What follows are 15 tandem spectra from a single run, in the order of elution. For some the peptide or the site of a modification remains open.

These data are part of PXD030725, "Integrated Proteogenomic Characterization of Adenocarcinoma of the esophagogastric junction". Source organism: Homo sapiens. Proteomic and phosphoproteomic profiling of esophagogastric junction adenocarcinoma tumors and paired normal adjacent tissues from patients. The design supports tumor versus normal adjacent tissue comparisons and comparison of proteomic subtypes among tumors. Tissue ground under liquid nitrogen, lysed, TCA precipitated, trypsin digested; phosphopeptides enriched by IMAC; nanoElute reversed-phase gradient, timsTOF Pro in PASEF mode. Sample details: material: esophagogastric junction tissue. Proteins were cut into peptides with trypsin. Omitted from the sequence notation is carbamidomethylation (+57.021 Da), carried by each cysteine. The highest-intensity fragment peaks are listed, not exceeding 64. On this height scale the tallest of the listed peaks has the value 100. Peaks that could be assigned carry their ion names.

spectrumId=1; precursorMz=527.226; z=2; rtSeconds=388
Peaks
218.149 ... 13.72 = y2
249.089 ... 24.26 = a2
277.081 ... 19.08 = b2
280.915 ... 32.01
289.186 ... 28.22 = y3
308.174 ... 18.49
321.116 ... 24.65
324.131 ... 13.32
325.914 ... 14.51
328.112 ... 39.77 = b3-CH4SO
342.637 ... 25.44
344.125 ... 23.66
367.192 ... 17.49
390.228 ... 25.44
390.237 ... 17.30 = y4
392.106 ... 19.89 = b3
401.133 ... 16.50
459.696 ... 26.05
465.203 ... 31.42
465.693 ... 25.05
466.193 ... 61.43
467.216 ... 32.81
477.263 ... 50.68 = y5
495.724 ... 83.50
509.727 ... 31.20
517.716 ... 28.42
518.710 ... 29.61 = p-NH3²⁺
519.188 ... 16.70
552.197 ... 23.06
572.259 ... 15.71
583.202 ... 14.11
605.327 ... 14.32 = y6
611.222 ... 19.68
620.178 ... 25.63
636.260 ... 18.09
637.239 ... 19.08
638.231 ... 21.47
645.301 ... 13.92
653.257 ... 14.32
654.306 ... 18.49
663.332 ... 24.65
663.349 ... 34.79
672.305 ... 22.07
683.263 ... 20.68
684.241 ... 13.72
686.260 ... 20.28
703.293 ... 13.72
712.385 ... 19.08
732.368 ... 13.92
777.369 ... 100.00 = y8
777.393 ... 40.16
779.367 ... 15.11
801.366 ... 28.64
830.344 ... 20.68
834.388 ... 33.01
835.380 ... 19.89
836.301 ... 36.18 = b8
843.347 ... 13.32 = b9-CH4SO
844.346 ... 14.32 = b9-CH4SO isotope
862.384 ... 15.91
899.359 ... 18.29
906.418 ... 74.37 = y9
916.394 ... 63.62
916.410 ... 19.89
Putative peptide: M(+15.99)EN(+0.98)GQSTAAK
Match confidence: 90%
Modifications: oxidation on M1 and deamidation on N3
Protein match: Poly(U)-binding-splicing factor PUF60 (PUF60, Q9UHX1)
Location: 44-53
Taxon: Homo sapiens

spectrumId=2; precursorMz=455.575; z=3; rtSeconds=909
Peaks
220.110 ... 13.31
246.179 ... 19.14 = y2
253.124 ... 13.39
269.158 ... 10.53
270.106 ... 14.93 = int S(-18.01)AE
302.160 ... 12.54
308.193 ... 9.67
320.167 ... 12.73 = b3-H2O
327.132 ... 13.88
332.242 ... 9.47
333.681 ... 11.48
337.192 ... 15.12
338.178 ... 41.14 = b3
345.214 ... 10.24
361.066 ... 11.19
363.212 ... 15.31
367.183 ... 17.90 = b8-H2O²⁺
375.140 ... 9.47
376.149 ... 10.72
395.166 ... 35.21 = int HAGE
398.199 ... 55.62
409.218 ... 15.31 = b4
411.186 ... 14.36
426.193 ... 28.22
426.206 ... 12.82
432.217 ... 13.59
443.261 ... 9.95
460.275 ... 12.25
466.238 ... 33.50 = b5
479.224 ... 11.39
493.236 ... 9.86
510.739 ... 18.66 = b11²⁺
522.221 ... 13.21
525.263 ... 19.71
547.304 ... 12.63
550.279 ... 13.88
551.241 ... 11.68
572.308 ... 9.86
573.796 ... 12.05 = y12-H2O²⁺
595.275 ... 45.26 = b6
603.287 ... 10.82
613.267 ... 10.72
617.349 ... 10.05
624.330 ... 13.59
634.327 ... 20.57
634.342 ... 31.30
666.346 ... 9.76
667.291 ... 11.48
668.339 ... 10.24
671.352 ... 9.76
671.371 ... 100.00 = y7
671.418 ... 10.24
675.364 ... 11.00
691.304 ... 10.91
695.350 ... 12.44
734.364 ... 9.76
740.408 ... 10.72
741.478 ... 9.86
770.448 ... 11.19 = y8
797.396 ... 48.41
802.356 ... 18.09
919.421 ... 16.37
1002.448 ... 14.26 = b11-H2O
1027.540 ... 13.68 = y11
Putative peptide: TVHAGEVGS(-18.01)AEVVK
Match confidence: 50%
Other candidates: TVHAGEVGSAE(-18.01)VVK 35%; none of these 15%
Protein match: Adenosine deaminase (ADA, P00813)
Location: 212-225
Taxon: Homo sapiens

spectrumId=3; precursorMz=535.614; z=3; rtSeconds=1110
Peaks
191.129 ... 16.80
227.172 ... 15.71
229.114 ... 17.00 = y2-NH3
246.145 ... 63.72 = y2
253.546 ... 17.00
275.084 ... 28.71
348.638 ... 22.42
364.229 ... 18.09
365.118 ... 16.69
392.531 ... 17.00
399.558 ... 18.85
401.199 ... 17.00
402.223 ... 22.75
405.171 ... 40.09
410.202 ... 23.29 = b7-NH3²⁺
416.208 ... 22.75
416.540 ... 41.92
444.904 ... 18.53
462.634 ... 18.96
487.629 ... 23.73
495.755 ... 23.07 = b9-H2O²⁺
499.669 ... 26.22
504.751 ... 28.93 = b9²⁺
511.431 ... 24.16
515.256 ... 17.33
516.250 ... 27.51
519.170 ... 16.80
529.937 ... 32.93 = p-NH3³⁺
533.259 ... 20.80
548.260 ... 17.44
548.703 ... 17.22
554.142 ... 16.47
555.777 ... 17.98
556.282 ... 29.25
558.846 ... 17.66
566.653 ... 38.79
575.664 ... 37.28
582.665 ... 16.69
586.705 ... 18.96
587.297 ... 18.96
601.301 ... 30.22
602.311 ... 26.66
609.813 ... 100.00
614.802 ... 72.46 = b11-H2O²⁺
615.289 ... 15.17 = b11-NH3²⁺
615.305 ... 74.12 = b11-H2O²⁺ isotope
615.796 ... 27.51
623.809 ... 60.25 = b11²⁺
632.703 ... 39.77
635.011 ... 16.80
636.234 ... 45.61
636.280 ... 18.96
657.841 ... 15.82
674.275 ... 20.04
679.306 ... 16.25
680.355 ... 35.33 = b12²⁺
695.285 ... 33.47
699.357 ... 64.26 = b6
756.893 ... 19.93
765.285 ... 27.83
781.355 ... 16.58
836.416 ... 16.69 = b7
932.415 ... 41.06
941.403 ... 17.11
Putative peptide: RPIMSNHTATHILN
Match confidence: 40%
Other candidates: none of these 60%

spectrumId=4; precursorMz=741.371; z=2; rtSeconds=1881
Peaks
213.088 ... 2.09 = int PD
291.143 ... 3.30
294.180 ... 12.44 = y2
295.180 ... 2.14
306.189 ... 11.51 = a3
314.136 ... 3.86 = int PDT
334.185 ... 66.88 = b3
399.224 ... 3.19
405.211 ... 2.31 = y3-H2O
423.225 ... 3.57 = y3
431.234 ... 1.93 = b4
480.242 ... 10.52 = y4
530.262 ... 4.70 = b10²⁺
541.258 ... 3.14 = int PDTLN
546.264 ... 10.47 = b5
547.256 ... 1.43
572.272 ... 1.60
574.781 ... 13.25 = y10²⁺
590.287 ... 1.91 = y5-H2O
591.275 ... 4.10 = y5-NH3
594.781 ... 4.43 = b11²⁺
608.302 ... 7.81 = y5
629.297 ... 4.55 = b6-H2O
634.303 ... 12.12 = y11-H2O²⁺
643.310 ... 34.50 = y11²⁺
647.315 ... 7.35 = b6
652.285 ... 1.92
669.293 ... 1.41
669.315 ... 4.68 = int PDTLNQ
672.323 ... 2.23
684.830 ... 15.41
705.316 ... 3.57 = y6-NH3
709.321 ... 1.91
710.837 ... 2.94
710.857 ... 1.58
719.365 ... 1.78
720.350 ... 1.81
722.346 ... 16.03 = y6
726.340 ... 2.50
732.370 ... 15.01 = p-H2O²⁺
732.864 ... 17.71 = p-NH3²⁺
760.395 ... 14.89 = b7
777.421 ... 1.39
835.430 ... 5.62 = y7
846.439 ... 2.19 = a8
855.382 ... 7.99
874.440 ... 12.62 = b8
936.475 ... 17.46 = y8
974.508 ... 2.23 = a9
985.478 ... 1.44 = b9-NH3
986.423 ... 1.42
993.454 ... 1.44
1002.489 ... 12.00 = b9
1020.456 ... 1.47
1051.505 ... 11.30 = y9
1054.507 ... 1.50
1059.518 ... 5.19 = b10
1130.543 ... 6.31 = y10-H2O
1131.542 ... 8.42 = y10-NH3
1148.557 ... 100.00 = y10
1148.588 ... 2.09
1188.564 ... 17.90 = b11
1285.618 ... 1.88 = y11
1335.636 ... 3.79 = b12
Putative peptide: (+26.02)-LGHPDTLNQGEFK
Match confidence: 70%
Other candidates: none of these 30%

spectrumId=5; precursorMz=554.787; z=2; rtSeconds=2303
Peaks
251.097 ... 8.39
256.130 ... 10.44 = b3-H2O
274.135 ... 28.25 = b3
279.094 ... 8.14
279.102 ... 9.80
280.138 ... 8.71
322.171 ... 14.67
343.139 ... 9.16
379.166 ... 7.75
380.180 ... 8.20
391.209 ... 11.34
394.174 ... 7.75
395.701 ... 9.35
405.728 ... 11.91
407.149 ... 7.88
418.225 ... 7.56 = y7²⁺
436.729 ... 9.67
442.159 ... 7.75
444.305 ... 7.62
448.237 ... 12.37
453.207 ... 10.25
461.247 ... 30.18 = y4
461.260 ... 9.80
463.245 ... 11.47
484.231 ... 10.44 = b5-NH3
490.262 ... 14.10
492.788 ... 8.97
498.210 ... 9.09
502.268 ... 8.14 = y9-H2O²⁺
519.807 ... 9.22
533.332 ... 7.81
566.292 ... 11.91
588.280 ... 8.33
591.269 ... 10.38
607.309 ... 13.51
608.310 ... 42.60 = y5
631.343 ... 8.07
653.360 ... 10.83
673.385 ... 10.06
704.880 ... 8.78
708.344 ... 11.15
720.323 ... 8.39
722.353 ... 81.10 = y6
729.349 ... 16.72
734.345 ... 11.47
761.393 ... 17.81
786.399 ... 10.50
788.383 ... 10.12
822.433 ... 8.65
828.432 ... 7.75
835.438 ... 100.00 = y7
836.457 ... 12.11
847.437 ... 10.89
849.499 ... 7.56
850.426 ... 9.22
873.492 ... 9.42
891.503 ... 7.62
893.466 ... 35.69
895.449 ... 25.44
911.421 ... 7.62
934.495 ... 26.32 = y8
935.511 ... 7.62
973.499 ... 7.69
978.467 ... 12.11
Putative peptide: SSVLNFATNR
Match confidence: 99%
Modifications: none
Protein match: Nuclear pore membrane glycoprotein 210 (NUP210, Q8TEM1)
Location: 1420-1429
Taxon: Homo sapiens
Termini: one end was not made by the enzyme

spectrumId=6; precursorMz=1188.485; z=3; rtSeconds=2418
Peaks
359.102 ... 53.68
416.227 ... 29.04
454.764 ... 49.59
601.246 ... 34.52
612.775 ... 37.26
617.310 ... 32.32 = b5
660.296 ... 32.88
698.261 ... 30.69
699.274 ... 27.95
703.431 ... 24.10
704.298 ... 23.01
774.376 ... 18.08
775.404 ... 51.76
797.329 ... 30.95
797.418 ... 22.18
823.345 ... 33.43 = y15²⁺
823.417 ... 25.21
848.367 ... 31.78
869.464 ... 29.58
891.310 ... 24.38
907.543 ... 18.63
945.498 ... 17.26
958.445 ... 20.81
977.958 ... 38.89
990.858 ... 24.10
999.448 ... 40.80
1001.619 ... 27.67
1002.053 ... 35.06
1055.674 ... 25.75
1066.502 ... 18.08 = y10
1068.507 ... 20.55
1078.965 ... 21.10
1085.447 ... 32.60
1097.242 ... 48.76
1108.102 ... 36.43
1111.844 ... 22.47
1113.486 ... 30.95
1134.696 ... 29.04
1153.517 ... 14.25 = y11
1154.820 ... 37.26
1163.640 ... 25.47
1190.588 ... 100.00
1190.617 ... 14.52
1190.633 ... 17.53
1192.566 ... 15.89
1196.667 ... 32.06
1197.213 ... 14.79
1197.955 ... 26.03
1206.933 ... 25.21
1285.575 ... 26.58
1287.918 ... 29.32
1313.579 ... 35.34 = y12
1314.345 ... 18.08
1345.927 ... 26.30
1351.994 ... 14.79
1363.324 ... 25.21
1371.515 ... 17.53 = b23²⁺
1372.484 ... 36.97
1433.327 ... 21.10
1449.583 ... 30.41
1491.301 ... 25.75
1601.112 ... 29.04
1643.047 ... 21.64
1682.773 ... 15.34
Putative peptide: LTCNKPCCDSGDAIYYCATCSEDPGSTYAVK
Match confidence: 60%
Other candidates: none of these 40%

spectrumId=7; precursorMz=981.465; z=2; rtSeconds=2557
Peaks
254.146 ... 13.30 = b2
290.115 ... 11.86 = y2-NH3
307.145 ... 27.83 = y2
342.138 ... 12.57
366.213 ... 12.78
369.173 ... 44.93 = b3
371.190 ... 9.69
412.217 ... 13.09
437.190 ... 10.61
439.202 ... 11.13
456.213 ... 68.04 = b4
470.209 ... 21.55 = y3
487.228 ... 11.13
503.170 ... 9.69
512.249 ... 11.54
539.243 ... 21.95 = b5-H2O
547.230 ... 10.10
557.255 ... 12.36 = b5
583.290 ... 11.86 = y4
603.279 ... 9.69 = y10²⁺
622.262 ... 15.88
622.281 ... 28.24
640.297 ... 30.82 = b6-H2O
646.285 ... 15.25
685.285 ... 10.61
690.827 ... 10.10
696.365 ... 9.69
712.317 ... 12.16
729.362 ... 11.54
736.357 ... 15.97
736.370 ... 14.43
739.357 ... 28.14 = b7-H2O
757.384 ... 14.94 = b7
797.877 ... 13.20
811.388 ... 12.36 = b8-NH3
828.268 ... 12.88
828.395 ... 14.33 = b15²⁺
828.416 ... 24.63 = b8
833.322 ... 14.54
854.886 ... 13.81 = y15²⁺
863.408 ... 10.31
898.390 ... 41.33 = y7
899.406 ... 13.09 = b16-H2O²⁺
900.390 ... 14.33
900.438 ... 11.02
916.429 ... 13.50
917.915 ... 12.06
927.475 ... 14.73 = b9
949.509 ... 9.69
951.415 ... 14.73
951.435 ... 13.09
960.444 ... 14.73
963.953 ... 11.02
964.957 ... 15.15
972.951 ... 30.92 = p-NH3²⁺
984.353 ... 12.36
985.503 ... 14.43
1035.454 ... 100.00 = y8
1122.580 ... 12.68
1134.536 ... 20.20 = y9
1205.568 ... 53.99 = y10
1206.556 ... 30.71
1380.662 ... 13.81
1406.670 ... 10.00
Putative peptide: (+26.02)-NLDSTTVAVHGEEIYCK
Match confidence: 90%
Modifications: an acetaldehyde adduct on the N-terminus
Protein match: Cysteine and glycine-rich protein 1 (CSRP1, P21291)
Location: 43-59
Taxon: Homo sapiens

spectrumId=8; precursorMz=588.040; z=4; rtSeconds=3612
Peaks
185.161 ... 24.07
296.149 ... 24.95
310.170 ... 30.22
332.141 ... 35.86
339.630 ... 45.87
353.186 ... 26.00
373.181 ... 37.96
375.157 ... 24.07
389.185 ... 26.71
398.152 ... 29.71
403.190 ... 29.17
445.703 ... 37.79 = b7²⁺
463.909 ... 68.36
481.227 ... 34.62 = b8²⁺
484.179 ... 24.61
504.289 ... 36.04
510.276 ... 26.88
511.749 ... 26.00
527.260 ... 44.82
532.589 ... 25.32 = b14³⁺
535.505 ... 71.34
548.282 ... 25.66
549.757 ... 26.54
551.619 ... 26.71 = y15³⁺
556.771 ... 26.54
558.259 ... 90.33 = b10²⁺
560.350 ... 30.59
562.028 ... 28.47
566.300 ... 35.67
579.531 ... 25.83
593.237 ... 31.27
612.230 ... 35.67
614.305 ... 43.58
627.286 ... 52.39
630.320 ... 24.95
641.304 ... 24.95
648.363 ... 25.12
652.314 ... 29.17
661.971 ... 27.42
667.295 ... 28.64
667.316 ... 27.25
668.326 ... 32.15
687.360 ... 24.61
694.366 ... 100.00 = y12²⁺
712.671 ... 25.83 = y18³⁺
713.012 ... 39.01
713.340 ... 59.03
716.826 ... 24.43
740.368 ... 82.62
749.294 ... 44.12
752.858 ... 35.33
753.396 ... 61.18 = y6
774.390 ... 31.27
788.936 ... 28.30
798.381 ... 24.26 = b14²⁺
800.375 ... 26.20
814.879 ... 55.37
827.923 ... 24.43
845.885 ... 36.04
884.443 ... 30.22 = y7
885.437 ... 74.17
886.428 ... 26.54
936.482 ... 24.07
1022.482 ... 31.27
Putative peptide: LVHWCHGAPGVIHMLMQAYK picked at isotope +1
Match confidence: 40%
Other candidates: LVHWCHGAPGVIHMLMQ(+0.98)AYK 20%; none of these 40%

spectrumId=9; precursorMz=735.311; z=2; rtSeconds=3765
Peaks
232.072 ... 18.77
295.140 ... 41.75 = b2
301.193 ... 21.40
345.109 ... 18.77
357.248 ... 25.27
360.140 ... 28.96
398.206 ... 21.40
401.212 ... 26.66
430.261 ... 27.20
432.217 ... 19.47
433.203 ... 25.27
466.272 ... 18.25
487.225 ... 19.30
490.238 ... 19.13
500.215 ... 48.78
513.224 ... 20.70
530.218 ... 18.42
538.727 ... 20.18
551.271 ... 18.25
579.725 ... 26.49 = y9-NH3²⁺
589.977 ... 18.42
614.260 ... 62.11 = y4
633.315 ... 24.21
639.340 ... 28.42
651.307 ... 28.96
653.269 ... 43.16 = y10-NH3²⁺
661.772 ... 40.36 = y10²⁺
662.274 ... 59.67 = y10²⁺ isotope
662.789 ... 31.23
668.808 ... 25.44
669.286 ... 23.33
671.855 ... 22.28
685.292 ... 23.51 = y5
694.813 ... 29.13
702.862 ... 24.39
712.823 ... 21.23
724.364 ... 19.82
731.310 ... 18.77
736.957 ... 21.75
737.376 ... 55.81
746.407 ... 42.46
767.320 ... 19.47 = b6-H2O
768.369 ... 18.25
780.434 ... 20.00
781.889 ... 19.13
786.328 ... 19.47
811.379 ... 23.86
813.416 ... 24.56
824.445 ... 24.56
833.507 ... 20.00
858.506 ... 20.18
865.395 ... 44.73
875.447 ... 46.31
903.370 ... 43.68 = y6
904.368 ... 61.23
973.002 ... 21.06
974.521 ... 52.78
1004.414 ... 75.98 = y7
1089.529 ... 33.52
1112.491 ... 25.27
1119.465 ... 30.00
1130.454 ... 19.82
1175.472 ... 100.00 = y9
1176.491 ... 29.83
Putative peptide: FFGNTW(+31.99)AEM(+15.99)YR
Match confidence: 90%
Modifications: dioxidation on W6 and oxidation on M9
Protein match: Aldo-keto reductase family 7 member A3 (AKR7A3, O95154)
Location: 223-233
Taxon: Homo sapiens

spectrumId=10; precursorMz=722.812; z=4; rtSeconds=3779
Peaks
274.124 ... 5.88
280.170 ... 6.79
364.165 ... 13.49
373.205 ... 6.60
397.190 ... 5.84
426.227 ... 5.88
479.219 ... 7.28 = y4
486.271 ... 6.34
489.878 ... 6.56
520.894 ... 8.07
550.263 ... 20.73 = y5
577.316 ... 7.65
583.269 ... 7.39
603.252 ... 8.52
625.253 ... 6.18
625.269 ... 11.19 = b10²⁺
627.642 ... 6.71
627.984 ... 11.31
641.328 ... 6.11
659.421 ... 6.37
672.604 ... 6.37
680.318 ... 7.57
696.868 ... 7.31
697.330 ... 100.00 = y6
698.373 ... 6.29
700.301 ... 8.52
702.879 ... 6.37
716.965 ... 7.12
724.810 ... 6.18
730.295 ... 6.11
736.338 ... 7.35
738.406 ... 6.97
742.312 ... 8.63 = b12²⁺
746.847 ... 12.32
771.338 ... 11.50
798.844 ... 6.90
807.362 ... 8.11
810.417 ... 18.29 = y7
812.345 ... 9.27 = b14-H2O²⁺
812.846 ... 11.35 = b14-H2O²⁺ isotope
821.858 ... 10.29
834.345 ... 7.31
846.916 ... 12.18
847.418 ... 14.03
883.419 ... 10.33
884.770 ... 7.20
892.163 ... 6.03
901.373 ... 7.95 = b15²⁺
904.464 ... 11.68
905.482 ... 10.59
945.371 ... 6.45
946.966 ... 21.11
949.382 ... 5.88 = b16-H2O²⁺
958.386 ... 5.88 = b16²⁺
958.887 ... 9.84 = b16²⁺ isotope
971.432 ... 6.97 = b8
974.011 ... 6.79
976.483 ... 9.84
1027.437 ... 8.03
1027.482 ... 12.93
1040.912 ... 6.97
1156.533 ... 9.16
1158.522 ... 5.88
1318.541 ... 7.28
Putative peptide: FSTFDHHVYDFSGTCNYIFAATCK
Match confidence: 90%
Modifications: only the fixed ones
Protein match: Mucin-6 (MUC6, Q6W4X9)
Location: 53-76
Taxon: Homo sapiens
Termini: one end was not made by the enzyme

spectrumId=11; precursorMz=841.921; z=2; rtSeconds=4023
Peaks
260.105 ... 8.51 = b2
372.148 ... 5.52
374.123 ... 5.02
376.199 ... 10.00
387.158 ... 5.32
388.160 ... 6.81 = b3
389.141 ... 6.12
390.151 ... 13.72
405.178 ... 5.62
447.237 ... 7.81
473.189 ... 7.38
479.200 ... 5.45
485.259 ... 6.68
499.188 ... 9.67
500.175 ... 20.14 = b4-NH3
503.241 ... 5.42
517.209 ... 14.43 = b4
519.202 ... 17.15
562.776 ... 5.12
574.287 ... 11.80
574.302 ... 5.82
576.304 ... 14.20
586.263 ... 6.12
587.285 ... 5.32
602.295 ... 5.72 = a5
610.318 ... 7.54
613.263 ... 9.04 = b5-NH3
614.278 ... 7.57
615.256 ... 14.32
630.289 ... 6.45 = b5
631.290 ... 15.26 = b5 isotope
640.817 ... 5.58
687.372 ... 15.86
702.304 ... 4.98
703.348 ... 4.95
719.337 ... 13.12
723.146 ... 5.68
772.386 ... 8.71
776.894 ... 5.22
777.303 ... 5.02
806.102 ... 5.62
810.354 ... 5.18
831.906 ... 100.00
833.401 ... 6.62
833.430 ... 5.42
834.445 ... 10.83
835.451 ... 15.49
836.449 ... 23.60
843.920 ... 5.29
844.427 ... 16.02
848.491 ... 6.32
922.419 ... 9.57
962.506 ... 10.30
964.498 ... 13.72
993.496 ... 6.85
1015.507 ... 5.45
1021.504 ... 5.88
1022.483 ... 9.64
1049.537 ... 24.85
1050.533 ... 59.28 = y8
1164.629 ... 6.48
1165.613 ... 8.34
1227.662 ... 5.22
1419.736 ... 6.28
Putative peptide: QMQEIHRHALNM(+15.99)R picked at isotope +3
Match confidence: 30%
Other candidates: none of these 70%

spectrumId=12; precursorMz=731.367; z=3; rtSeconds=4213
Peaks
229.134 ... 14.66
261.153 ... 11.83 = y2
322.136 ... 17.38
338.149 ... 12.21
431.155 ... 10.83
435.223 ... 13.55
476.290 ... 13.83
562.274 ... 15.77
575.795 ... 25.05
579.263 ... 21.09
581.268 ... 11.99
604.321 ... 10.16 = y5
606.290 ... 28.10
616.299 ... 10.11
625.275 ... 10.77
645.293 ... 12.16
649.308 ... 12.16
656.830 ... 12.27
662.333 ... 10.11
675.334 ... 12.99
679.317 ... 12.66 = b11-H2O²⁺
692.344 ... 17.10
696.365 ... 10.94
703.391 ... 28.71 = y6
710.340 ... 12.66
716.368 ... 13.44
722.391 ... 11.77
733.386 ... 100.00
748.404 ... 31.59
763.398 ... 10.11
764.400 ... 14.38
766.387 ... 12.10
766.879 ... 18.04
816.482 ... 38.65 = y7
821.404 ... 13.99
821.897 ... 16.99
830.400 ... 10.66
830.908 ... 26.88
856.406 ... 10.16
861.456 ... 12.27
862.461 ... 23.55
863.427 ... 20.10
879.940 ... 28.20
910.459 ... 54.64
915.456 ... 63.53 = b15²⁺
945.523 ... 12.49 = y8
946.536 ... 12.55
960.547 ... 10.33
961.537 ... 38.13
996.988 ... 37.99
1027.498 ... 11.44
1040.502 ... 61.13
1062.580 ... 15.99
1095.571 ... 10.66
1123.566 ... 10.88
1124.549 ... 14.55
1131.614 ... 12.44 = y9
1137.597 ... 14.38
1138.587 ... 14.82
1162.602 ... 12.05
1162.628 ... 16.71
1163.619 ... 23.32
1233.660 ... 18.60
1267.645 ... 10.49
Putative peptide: AEMDRKTLDWEIVELTNK picked at isotope +1
Match confidence: 85%
Other candidates: none of these 15%
Modifications: none
Protein match: Tight junction-associated protein 1 (TJAP1, Q5JTD0)
Location: 133-150
Taxon: Homo sapiens

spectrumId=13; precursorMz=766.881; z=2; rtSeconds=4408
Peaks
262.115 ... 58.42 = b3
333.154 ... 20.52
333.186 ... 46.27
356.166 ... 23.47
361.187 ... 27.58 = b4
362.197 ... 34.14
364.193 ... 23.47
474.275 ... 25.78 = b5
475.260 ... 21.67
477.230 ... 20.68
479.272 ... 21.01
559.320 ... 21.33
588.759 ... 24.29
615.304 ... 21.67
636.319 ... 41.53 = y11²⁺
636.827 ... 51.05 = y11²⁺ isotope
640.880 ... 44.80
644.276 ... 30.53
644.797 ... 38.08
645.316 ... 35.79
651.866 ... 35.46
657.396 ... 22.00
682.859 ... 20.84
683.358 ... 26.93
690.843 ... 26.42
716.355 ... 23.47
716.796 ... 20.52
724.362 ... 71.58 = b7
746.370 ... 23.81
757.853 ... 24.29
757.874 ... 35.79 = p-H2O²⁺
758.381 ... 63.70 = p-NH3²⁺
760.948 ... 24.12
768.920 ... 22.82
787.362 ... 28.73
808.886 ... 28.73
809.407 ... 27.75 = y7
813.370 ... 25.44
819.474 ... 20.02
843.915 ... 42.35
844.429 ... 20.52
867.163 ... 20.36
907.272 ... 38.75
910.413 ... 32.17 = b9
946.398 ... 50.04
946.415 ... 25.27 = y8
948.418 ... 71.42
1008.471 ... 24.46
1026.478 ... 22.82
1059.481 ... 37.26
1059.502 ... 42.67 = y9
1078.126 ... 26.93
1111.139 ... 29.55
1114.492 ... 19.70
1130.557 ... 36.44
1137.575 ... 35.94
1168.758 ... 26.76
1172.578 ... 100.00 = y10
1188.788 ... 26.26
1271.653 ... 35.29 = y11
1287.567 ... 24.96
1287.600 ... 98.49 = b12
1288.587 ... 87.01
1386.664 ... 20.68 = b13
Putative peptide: GGFVLLDGETFEVK with a sodium ion in place of a proton (+21.982 Da) (unlocalised)
Match confidence: 90%
Protein match: Methanethiol oxidase (SELENBP1, Q13228)
Location: 161-174
Taxon: Homo sapiens

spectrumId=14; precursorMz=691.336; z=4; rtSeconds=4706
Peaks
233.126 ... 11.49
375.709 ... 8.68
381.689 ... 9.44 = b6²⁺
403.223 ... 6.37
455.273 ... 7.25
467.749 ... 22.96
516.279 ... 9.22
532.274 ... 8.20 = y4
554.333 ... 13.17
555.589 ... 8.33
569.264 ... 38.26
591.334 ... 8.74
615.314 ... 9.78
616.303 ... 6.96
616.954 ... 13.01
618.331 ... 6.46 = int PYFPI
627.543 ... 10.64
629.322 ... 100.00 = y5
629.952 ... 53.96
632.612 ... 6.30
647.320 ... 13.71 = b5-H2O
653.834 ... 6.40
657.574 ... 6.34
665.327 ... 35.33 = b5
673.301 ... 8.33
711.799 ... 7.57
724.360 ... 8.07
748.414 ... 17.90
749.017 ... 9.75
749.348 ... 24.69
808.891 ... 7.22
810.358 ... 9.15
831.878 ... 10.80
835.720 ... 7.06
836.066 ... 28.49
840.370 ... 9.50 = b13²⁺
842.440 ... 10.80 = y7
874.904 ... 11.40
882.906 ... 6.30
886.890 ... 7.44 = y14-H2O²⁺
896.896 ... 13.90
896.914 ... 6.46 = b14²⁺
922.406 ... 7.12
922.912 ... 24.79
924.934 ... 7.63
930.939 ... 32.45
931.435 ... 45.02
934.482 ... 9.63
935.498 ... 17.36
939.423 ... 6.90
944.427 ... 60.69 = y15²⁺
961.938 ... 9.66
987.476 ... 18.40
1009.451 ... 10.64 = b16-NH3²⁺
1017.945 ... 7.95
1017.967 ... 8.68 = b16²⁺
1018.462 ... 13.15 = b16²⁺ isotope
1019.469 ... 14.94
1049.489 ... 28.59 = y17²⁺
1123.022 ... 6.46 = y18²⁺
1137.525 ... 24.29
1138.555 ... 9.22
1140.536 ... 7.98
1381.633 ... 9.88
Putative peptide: EKPYFPIPEEYTFIQNVPLEDR with a potassium ion in place of a proton (+37.956 Da); the site is not settled
Match confidence: 40%
Other candidates: none of these 60%

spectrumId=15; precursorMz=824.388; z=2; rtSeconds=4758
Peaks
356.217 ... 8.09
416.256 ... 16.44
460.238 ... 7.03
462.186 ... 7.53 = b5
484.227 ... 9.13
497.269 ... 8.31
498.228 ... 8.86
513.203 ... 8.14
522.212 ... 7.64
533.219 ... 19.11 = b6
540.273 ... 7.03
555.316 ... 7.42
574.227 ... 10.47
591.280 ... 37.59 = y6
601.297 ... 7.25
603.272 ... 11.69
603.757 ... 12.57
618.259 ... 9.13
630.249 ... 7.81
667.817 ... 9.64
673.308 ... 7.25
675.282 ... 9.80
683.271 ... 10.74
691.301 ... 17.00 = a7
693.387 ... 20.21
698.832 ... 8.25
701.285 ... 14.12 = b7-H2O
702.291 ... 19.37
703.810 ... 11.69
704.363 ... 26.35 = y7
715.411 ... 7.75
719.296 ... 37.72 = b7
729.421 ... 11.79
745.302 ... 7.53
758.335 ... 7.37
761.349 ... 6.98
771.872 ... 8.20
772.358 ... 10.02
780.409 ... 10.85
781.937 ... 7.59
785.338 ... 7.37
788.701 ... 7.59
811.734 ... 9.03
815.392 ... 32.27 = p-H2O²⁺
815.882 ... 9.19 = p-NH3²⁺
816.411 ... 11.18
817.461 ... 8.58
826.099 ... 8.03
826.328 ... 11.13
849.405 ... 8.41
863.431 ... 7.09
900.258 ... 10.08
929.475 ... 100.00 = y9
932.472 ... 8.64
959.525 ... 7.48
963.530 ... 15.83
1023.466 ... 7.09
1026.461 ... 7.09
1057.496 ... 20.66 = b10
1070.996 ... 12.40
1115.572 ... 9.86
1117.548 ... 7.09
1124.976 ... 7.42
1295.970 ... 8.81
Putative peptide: STSEGAWPQLPSGLSM
Match confidence: 90%
Modifications: none
Protein match: Gasdermin-D (GSDMD, P57764)
Location: 250-265
Taxon: Homo sapiens
Termini: one end was not made by the enzyme